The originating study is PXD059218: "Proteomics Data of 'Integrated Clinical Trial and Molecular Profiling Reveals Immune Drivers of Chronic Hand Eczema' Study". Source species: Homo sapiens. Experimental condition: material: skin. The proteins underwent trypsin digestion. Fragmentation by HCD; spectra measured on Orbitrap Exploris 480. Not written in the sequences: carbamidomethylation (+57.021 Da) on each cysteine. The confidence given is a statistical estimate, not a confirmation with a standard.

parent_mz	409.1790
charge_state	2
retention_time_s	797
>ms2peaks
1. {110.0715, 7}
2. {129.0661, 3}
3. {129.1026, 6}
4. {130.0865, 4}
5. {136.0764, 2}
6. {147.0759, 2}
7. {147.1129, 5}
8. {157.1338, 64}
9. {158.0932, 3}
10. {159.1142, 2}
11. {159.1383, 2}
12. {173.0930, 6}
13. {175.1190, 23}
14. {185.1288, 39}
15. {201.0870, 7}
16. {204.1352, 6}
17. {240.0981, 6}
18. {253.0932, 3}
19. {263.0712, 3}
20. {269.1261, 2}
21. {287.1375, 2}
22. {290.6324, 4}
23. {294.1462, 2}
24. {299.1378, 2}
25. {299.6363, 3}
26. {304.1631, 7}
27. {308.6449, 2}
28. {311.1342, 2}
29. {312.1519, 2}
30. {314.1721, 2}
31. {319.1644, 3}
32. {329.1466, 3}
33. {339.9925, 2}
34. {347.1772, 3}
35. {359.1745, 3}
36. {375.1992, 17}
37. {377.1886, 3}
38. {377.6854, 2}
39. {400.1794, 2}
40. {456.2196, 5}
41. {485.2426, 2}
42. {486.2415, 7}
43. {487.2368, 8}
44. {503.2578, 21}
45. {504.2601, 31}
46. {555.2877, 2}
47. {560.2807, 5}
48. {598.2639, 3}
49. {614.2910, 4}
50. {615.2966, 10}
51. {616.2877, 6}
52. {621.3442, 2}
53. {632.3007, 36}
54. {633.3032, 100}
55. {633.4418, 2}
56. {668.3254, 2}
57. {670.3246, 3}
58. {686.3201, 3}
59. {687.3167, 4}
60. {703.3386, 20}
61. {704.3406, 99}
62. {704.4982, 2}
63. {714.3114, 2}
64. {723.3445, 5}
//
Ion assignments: 147.1129 y1 | 204.1352 y2 | 319.1644 y3 | 456.2196 y4 | 555.2877 y5 | 670.3246 y6 | 263.0712 b2 | 129.1026 y1-H2O | 130.0865 y1-NH3 | 400.1794 prec-H2O 2+ | 110.0715 imm(H)
Candidate: M[+15.9949]DVHDGK
Match probability: 90%
Calculated mass: 816.3436 Da | Bond coverage: 6 of 6 | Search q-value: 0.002 | Protein match: Keratin, type I cytoskeletal 14 (KRT14, P02533) | Precursor neutral mass: 816.343 Da